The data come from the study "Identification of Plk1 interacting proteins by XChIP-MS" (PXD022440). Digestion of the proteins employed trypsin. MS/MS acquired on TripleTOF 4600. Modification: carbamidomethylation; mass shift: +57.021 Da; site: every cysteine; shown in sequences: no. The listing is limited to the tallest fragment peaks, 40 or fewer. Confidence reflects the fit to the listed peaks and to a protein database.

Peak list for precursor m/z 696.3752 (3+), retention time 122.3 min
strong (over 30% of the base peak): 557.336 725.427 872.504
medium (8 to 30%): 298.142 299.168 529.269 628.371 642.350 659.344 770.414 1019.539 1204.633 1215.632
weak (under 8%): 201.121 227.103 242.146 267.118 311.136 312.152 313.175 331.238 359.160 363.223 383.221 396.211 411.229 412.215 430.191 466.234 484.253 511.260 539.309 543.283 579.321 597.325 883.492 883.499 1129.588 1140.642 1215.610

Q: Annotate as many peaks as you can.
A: 331.238 y3 | 557.336 y5 | 628.371 y6 | 725.427 y7 | 363.223 y7 2+ | 872.504 y8 | 1019.539 y9 | 1204.633 y11 | 659.344 y12 2+ | 201.121 b2 | 529.269 b5 | 642.350 b6 | 770.414 b7 | 883.492 b8 | 1215.610 b11 | 539.309 y5-H2O | 1129.588 y10-H2O | 312.152 b3-H2O | 511.260 b5-H2O | 227.103 internal PE | 298.142 internal APE | 359.160 internal TEQ | 411.229 internal PEAL | 466.234 internal PAPEA | 579.321 internal PAPEAL

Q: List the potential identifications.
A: VTEQALQLGQM[+15.9949]FPAPEALK (secure, 99%)